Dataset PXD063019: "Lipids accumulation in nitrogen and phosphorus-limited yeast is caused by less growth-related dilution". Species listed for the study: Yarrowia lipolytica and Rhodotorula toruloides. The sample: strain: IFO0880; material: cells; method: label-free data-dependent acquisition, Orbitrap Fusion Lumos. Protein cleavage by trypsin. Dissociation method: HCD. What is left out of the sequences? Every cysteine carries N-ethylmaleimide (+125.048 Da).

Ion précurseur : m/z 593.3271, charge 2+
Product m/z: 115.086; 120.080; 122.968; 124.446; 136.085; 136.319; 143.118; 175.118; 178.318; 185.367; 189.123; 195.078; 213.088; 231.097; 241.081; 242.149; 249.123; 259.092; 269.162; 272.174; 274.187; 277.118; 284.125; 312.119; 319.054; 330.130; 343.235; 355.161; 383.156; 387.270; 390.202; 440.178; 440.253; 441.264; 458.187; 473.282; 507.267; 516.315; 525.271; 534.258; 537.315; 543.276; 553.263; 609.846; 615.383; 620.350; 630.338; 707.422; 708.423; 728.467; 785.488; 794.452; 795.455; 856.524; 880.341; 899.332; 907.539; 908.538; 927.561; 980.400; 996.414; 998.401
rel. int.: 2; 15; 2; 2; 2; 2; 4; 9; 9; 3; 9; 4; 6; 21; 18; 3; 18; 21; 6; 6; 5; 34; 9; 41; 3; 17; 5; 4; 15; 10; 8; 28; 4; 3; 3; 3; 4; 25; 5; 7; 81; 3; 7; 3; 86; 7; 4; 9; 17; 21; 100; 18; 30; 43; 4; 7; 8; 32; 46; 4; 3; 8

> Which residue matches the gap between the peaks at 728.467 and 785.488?
Here the gap is 57.021, a match for glycine (G) with its residue mass of 57.021.

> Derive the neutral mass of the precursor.
The neutral mass is 1184.640 Da, from (m/z − 1.00728) × 2.

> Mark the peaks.
mz,ion
175.12,y1
274.19,y2
387.27,y3
516.32,y4
615.38,y5
728.47,y6
785.49,y7
856.52,y8
927.56,y9
259.09,b2
330.13,b3
458.19,b5
241.08,b2-H2O
312.12,b3-H2O
383.16,b4-H2O
440.18,b5-H2O
553.26,b6-H2O
231.10,a2
242.15,internal-AGI

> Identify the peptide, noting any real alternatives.
EEAAGIVELVR
ID confidence: 99%
Could also be: n/a

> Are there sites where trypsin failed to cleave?
Missed sites: 0.

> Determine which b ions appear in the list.
b2, b3 and b5.

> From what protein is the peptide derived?
Small ribosomal subunit protein mS29 (AAT19DRAFT_16410, A0A2T0A3E7, Rhodotorula toruloides), residues 397 to 407 (other genes whose proteins hold it: 3).

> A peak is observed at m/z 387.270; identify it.
The annotation at m/z 387.270 is y3, which stands for the last 3 residues (LVR), charge 1+.